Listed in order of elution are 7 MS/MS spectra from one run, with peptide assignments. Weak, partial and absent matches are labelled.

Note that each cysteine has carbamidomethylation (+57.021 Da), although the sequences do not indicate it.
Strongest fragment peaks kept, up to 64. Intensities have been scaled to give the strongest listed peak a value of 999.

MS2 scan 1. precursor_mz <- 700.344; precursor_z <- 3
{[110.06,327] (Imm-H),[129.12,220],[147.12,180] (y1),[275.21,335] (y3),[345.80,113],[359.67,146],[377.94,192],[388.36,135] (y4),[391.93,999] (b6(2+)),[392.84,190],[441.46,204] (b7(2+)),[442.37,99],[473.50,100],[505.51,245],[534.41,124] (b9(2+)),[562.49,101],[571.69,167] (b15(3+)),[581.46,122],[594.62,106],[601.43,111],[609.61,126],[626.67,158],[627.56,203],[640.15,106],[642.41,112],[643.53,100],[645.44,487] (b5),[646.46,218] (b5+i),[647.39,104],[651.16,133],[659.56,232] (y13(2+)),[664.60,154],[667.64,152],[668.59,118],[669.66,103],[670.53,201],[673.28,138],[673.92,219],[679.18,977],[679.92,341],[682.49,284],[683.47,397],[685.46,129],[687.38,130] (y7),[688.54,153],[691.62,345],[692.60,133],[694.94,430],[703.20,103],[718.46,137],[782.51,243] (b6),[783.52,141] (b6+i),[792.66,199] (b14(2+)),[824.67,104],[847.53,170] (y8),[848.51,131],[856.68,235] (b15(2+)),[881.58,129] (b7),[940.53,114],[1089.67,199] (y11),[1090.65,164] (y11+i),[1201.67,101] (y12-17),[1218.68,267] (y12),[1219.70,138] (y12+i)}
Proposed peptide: M(+15.99)REIVHVQ(+0.98)GGQCGNQIGAK, probability 40% / M(+15.99)REIVHVQGGQ(+0.98)CGNQIGAK, probability 35% / M(+15.99)REIVHVQGGQCGN(+0.98)QIGAK, probability 15%

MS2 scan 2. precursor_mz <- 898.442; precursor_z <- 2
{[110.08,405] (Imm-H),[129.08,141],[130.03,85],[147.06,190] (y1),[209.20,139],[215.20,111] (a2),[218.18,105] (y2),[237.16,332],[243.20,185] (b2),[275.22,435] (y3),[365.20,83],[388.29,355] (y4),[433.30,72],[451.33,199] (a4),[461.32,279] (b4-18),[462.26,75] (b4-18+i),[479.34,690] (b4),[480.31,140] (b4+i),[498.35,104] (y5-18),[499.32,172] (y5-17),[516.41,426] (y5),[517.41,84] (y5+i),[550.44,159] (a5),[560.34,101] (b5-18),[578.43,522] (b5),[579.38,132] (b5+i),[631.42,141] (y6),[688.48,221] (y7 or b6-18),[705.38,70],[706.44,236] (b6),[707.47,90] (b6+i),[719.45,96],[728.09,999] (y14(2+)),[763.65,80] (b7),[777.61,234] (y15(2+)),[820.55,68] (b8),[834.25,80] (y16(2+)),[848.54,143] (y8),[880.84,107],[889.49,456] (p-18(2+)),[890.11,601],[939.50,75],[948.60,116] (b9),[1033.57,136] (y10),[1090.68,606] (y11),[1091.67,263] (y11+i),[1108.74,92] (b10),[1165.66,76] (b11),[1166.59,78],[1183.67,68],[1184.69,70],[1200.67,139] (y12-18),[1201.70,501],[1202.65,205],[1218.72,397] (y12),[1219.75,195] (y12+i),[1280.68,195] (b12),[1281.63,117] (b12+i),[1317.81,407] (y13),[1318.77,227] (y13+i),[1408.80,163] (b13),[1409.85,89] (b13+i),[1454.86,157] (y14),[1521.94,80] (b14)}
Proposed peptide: EIVHVQGGQCGN(+0.98)QIGAK, probability 98%

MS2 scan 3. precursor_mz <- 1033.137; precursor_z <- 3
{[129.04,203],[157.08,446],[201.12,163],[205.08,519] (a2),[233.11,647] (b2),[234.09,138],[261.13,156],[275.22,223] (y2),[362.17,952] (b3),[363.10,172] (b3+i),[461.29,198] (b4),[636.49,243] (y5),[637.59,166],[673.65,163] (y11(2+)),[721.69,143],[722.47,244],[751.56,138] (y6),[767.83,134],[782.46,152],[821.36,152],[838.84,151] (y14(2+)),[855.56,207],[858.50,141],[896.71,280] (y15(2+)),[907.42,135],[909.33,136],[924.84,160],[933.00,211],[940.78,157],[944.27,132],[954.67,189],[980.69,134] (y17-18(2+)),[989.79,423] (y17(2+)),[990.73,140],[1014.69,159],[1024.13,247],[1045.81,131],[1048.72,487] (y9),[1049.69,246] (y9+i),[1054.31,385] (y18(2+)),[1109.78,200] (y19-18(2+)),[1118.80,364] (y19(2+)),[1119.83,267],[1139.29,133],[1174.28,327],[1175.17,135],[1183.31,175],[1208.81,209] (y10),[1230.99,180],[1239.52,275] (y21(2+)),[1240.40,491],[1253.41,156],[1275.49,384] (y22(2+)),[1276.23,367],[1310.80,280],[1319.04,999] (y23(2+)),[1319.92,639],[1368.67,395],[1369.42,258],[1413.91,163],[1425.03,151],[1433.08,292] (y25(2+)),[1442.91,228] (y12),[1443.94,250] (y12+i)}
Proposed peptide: TMEVSANQEEADDFSPHCPSIDTFLKK selected as M+1, probability 95%

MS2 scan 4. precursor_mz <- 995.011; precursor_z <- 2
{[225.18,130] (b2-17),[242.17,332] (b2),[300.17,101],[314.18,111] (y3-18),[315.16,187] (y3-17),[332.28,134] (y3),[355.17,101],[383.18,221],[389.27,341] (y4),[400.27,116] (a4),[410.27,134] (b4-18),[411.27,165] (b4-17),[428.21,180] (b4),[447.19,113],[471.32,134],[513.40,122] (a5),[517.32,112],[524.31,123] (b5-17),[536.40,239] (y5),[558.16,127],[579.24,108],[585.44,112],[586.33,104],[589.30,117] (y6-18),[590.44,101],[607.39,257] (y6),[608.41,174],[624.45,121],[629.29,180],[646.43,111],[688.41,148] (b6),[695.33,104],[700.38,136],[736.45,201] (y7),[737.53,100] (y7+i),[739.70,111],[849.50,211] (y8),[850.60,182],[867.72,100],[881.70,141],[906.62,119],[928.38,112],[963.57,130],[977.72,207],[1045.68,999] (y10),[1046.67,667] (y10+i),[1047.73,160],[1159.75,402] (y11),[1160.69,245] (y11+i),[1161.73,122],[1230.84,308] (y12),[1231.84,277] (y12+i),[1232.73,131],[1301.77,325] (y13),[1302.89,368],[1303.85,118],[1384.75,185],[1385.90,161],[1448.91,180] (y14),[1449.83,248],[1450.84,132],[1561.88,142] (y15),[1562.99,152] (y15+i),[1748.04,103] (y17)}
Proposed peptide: IQN(+0.98)AIM(+15.99)AANPVLEAFGNAK, probability 95%

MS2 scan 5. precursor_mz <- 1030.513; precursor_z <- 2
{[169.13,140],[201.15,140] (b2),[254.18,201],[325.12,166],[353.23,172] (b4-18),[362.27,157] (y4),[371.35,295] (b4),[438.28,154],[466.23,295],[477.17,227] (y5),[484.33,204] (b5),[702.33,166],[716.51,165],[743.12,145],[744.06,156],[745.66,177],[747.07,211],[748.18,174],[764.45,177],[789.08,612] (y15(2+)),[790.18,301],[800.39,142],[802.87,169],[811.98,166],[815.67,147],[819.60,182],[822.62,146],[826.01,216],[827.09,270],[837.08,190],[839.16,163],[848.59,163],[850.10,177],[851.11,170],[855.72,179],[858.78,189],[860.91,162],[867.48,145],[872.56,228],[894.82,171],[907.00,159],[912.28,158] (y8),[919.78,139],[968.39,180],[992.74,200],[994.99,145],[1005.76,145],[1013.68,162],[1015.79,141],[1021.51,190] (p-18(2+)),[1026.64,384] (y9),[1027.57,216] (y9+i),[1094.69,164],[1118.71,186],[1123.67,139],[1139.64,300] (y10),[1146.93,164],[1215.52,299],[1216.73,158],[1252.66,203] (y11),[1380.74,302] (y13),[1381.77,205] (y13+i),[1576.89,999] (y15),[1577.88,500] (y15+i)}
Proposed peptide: VTLGLPVGALINCCDN(+0.98)SGAK, probability 98%

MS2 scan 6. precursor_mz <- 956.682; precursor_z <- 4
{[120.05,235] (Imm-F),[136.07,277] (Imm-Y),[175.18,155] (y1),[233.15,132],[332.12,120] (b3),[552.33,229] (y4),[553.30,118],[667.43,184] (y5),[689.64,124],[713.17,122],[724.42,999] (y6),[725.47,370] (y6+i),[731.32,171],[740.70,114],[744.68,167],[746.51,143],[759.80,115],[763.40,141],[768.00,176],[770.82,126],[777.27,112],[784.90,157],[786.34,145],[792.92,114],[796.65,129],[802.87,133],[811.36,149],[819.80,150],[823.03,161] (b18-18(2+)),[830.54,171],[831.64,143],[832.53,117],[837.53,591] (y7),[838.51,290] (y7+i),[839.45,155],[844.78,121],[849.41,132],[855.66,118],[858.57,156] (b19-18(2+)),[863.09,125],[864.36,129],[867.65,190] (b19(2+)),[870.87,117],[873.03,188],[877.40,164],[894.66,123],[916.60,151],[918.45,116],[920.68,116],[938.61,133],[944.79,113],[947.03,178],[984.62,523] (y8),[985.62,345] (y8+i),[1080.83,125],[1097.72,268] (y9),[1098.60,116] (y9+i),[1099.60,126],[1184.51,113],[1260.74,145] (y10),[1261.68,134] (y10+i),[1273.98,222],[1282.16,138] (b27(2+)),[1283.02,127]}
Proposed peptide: SDEFAGTSGGQHGAATTSAVGDIDTNDYLFLGDYVDR selected as M+1, probability 90%

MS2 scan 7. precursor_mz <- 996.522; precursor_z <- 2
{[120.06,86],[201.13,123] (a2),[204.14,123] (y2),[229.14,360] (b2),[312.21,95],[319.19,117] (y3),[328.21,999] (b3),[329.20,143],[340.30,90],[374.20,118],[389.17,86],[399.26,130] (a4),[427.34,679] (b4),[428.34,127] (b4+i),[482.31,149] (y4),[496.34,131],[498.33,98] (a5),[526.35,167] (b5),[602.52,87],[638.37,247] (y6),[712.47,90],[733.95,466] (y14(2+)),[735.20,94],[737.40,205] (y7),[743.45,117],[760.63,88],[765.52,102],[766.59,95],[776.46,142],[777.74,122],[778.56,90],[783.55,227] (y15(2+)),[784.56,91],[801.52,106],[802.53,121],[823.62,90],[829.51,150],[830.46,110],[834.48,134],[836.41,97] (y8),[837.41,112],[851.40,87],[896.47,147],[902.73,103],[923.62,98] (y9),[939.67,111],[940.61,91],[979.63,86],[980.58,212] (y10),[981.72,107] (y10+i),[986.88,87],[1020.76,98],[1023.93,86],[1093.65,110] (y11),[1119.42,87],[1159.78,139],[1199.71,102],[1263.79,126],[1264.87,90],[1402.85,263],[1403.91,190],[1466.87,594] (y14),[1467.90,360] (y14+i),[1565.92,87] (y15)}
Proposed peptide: DLVVVPEM(+15.99)IGSVVGVYN(+0.98)GK, probability 99%

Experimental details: Species of origin: Toxoplasma gondii. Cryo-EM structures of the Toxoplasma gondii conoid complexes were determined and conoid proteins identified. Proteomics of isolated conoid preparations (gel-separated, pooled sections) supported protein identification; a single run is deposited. Peptides were produced with trypsin as the protease. The instrument used was Orbitrap Eclipse. The fragment scans are low resolution (about ±0.5 m/z).